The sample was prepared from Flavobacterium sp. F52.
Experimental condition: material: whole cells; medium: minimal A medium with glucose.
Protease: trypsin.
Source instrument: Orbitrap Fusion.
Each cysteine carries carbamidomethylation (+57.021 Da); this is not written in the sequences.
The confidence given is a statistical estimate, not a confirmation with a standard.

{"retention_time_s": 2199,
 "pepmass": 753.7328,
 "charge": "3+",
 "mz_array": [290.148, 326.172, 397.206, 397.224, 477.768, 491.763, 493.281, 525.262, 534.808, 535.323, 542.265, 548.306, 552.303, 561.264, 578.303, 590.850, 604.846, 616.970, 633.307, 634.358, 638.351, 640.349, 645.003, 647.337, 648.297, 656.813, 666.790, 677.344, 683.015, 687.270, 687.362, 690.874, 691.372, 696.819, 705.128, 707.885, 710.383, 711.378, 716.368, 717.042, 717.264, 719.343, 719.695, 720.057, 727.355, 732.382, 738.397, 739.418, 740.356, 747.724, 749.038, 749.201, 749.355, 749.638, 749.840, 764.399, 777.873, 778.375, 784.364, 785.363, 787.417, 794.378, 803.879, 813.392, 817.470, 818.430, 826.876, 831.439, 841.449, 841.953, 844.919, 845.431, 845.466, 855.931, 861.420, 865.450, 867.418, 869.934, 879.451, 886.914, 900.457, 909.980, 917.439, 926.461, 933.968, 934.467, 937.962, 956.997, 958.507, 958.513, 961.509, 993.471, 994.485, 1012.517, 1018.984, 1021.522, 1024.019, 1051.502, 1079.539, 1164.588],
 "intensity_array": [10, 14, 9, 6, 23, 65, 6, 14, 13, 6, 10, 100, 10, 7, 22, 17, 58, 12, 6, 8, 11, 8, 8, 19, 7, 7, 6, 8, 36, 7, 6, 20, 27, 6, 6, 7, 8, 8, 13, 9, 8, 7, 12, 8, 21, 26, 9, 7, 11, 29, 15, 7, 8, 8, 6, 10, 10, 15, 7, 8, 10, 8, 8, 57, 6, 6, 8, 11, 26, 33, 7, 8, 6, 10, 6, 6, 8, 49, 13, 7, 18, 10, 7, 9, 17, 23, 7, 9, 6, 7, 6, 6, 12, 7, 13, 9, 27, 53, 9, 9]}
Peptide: LVNNHPGLHLIGDFSNAIEAK (99%)
Modifications: none; Chemical formula: C101H159N29O30; Calculated monoisotopic mass: 2258.1808 Da; Error: -1.9 ppm; Matched intensity: 45%; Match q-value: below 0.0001; Precursor neutral mass: 2258.177 Da; Order not shown by the fragments: L1-V2, P6-G7, S15-A17, A20-K21
Ion assignments: b9++ at 491.76, b10++ at 548.31, b5 at 578.30, b11++ at 604.85, y18+++ at 645.00, y19+++ at 683.02, b13++ at 690.87, b13++ isotope at 691.37, b7 at 732.38, precursor-H2O+++ at 747.72, b14++ at 764.40, a8 at 817.47, y16++ at 841.45, y16++ isotope at 841.95, b8 at 845.47, b16-H2O++ at 855.93, y8 at 879.45, b17++ at 900.46, y17++ at 909.98, b18++ at 957.00, y9 at 994.49, b19-H2O++ at 1012.52, b19++ at 1021.52, y19++ at 1024.02, y10 at 1051.50, y11 at 1164.59